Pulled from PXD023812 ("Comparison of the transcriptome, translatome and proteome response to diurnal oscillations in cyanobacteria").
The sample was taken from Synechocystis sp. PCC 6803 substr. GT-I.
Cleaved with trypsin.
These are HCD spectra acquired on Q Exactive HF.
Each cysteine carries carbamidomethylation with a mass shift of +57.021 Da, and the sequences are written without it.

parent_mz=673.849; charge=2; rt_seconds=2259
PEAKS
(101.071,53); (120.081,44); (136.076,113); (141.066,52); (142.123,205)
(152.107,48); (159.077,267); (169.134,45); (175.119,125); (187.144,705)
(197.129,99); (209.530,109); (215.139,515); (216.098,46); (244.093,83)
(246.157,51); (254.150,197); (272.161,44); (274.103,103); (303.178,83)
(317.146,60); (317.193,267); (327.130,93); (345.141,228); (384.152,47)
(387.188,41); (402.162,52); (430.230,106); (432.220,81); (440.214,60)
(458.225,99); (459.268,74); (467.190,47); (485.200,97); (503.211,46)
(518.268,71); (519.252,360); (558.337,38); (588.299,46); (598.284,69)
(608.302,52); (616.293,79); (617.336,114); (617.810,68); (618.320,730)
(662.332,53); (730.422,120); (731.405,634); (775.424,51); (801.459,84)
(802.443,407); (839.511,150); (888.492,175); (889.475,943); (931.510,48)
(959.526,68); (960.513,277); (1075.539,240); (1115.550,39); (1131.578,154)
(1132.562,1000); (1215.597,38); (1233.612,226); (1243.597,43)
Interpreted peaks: internal TG-H2O 141.066 | internal TG 159.077 | y1 175.119 | a2 187.144 | b2-H2O 197.129 | b2 215.139 | internal GN[Deamidated]A 244.093 | y2 246.157 | b3-H2O 254.150 | b3 272.161 | internal TGN[Deamidated] 274.103 | y3 317.193 | internal TGN[Deamidated]A 345.141 | b4 387.188 | a5 430.230 | y4 432.220 | b5-H2O 440.214 | b5 458.225 | y5 519.252 | a7 588.299 | b7-H2O 598.284 | y13-H2O^2 608.302 | b7 616.293 | y6 618.320 | y7 731.405 | y8 802.443 | y9 889.475 | y10 960.513 | y11 1075.539 | y12 1132.562 | y13-H2O 1215.597 | y13 1233.612
Ranking:
- ITGN[Deamidated]ASAIVSN[Deamidated]AAR	99%
Monoisotopic mass: 1345.6838 Da | Bonds covered: 13 of 13